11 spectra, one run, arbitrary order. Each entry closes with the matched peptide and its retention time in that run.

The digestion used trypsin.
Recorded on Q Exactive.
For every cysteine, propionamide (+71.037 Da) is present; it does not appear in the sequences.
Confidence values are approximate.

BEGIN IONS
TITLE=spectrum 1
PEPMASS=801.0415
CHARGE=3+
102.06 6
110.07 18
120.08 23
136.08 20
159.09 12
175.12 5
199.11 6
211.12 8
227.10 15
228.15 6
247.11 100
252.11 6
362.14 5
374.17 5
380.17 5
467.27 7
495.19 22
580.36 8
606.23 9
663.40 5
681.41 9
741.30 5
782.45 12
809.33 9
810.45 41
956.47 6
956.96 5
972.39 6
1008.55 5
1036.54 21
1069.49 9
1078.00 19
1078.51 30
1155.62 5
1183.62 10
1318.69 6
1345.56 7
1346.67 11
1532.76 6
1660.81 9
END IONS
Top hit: ARPAALTEPEFYWQHNQDPM
Chance of being right: 99%
Assignments: 102.06 (Imm-E), 110.07 (Imm-H), 120.08 (Imm-F), 136.08 (Imm-Y), 159.09 (Imm-W), 199.11 (int EP-CO), 211.12 (b2-NH3), 227.10 (int EP), 228.15 (b2), 247.11 (y2), 252.11 (int HN), 362.14 (y3), 374.17 (int PEF), 380.17 (int QHN), 467.27 (b5), 495.19 (int HNQD), 580.36 (b6), 663.40 (b7-H2O), 681.41 (b7), 741.30 (y6), 782.45 (a8), 810.45 (b8), 956.47 (b16^2), 1008.55 (a10), 1036.54 (b10), 1069.49 (b18-NH3^2), 1078.00 (b18^2), 1078.51 (b18^2 M+1), 1155.62 (a11), 1183.62 (b11), 1318.69 (a12), 1346.67 (b12), 1532.76 (b13), 1660.81 (b14)
Eluted at 40.1 min

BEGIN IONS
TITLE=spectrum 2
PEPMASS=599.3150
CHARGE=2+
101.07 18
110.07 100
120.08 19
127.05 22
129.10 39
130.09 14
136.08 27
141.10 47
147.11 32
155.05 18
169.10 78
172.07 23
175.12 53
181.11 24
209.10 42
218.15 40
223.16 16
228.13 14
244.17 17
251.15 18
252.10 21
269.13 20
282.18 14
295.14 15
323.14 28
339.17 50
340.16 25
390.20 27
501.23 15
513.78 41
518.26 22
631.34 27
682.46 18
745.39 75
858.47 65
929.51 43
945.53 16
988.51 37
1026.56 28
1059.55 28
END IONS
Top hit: GNPAINLQGDAK
Chance of being right: 99%
Assignments: 101.07 (Imm-Q), 129.10 (y1-H2O), 130.09 (y1-NH3), 141.10 (int PA-CO), 147.11 (y1), 155.05 (b2-NH3), 169.10 (int PA), 172.07 (b2), 218.15 (y2), 228.13 (int IN), 252.10 (b3-NH3), 269.13 (b3), 282.18 (int PAI), 323.14 (b4-NH3), 340.16 (b4), 390.20 (y4), 501.23 (y5-NH3), 513.78 (y10^2), 518.26 (y5), 631.34 (y6), 745.39 (y7), 858.47 (y8), 929.51 (y9), 1026.56 (y10)
Eluted at 22.8 min

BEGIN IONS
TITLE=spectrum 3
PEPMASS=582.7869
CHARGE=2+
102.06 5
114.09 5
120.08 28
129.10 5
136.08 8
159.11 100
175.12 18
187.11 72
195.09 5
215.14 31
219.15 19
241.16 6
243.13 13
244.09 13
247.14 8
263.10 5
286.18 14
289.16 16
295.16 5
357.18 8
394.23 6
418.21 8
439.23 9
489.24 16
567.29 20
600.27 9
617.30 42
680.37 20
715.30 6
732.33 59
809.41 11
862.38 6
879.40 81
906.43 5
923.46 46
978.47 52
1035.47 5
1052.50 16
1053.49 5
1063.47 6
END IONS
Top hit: SVVFDQAENR
Chance of being right: 99%
Assignments: 102.06 (Imm-E), 120.08 (Imm-F), 159.11 (a2), 175.12 (y1), 187.11 (b2), 219.15 (int VF-CO), 244.09 (int DQ), 247.14 (int VF), 263.10 (int FD), 286.18 (b3), 289.16 (y2), 418.21 (y3), 489.24 (y4), 600.27 (y5-NH3), 617.30 (y5), 715.30 (y6-NH3), 732.33 (y6), 879.40 (y7), 978.47 (y8)
Eluted at 23.1 min

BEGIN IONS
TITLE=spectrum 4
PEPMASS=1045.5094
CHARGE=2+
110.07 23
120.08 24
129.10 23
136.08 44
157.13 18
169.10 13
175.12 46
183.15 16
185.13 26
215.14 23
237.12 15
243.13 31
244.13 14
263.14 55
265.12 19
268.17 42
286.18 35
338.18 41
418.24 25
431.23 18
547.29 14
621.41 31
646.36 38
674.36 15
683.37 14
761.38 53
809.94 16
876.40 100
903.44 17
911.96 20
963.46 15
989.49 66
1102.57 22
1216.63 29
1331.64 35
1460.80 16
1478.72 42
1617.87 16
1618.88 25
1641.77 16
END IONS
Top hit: ALTYYFDNLIN(deam)DVESGVR
Chance of being right: 99%
Assignments: 120.08 (Imm-F), 136.08 (Imm-Y), 157.13 (a2), 175.12 (y1), 185.13 (b2), 215.14 (int LT), 237.12 (int TY-CO), 265.12 (int TY), 268.17 (b3-H2O), 286.18 (b3), 418.24 (y4), 431.23 (b4-H2O), 547.29 (y5), 646.36 (y6), 761.38 (y7), 876.40 (y8), 989.49 (y9), 1102.57 (y10), 1216.63 (y11), 1331.64 (y12), 1478.72 (y13), 1641.77 (y14)
Eluted at 51.2 min

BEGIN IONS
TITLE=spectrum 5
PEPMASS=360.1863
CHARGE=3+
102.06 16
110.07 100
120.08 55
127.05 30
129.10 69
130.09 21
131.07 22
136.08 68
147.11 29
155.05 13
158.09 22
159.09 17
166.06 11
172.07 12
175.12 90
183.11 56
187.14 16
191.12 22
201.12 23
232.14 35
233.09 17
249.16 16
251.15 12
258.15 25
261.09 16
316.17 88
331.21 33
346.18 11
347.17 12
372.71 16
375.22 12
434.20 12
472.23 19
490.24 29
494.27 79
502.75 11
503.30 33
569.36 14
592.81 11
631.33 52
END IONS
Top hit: GNYIHYGVR
Chance of being right: 99%
Assignments: 110.07 (Imm-H), 136.08 (Imm-Y), 155.05 (b2-NH3), 158.09 (y1-NH3), 172.07 (b2), 175.12 (y1), 251.15 (int IH), 316.17 (y5^2), 331.21 (y3), 372.71 (y6^2), 494.27 (y4), 502.75 (y8-NH3^2), 631.33 (y5)
Eluted at 21.4 min

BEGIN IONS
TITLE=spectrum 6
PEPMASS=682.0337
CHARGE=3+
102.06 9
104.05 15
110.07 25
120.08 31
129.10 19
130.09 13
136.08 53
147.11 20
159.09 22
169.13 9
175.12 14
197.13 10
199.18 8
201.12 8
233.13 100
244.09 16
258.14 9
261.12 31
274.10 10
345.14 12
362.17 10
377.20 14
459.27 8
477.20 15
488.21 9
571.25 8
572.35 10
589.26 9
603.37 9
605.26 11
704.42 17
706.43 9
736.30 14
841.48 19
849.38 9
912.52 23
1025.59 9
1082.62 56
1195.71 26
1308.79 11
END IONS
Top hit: PYTDGAMLIGIAHTLLTEK
Chance of being right: 99%
Assignments: 102.06 (Imm-E), 104.05 (Imm-M), 110.07 (Imm-H), 129.10 (y1-H2O), 130.09 (y1-NH3), 136.08 (Imm-Y), 147.11 (y1), 233.13 (a2), 244.09 (int DGA), 258.14 (y2-H2O), 261.12 (b2), 274.10 (int TDG), 345.14 (int TDGA), 362.17 (b3), 377.20 (y3), 477.20 (b4), 603.37 (y5), 605.26 (b6), 704.42 (y6), 736.30 (b7), 841.48 (y7), 849.38 (b8), 912.52 (y8), 1025.59 (y9), 1082.62 (y10), 1195.71 (y11), 1308.79 (y12)
Eluted at 56.2 min

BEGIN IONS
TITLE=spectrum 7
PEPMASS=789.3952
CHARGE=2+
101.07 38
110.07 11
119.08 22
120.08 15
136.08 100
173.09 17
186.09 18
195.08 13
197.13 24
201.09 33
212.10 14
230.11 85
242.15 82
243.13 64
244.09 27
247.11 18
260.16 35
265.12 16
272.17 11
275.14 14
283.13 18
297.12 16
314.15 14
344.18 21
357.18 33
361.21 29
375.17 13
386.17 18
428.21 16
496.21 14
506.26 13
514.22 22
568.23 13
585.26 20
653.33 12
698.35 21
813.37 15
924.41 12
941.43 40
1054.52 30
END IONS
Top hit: AEGQQALDQLYTQL
Chance of being right: 99%
Assignments: 101.07 (Imm-Q), 136.08 (Imm-Y), 173.09 (a2), 186.09 (int GQ), 201.09 (b2), 230.11 (a3), 242.15 (y2-H2O), 243.13 (y2-NH3), 244.09 (int DQ), 247.11 (int YT-H2O), 260.16 (y2), 265.12 (int YT), 314.15 (int GQQ), 344.18 (y3-NH3), 357.18 (int LDQ), 361.21 (y3), 386.17 (b4), 428.21 (int QALD), 496.21 (b5-H2O), 506.26 (y4-H2O), 514.22 (b5), 568.23 (b6-NH3), 585.26 (b6), 698.35 (b7), 813.37 (b8), 924.41 (b9-NH3), 941.43 (b9), 1054.52 (b10)
Eluted at 48.0 min

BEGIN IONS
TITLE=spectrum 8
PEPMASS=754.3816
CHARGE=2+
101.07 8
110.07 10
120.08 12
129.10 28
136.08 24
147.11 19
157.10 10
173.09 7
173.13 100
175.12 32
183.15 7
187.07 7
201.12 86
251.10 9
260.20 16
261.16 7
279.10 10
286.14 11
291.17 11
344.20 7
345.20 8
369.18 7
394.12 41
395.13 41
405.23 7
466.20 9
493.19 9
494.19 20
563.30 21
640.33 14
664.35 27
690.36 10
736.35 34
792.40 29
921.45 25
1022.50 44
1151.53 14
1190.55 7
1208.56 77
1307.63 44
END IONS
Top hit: TVVGETEQTGTMVR
Chance of being right: 90%
Assignments: 101.07 (Imm-Q), 129.10 (int VG-CO), 157.10 (int VG), 173.13 (a2), 175.12 (y1), 187.07 (int GE), 201.12 (b2), 286.14 (int VGE), 405.23 (y3), 563.30 (y5), 664.35 (y6), 792.40 (y7), 921.45 (y8), 1022.50 (y9), 1151.53 (y10), 1190.55 (y11-H2O), 1208.56 (y11), 1307.63 (y12)
Eluted at 23.3 min

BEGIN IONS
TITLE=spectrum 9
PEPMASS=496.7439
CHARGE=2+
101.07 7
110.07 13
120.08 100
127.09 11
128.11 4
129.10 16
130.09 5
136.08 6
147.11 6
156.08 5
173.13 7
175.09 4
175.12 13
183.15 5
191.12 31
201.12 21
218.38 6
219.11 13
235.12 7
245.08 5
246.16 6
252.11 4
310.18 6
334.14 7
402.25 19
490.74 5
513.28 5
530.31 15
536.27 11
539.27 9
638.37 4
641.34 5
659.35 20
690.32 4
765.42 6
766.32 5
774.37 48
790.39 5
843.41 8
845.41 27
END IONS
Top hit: FADEQGVAR
Chance of being right: 99%
Assignments: 101.07 (Imm-Q), 120.08 (Imm-F), 175.12 (y1), 191.12 (a2), 219.11 (b2), 245.08 (int DE), 246.16 (y2), 334.14 (b3), 402.25 (y4), 513.28 (y5-NH3), 530.31 (y5), 641.34 (y6-H2O), 659.35 (y6), 774.37 (y7), 845.41 (y8)
Eluted at 18.3 min

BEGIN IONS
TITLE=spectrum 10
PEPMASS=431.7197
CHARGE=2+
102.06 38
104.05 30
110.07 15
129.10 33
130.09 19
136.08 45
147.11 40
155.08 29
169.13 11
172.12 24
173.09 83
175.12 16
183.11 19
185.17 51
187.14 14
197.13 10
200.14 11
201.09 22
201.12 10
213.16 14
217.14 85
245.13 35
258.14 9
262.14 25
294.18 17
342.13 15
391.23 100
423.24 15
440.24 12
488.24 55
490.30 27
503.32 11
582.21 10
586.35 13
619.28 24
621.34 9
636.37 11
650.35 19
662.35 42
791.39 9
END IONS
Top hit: AEGDVPFK
Chance of being right: 99%
Assignments: 102.06 (Imm-E), 129.10 (y1-H2O), 130.09 (y1-NH3), 147.11 (y1), 173.09 (a2), 201.09 (b2), 294.18 (y2), 391.23 (y3), 490.30 (y4), 662.35 (y6), 791.39 (y7)
Eluted at 22.4 min

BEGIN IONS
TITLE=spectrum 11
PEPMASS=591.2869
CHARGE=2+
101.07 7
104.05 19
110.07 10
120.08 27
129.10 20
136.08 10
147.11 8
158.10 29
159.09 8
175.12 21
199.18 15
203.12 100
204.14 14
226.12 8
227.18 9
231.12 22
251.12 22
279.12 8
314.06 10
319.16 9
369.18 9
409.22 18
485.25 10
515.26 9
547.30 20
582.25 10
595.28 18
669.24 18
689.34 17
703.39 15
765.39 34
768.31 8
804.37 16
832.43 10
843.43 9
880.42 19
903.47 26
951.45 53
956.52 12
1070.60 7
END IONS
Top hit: MVADGLADFSR
Chance of being right: 99%
Assignments: 104.05 (Imm-M), 120.08 (Imm-F), 175.12 (y1), 203.12 (a2), 231.12 (b2), 409.22 (y3), 595.28 (y5), 765.39 (y7), 880.42 (y8), 951.45 (y9)
Eluted at 34.5 min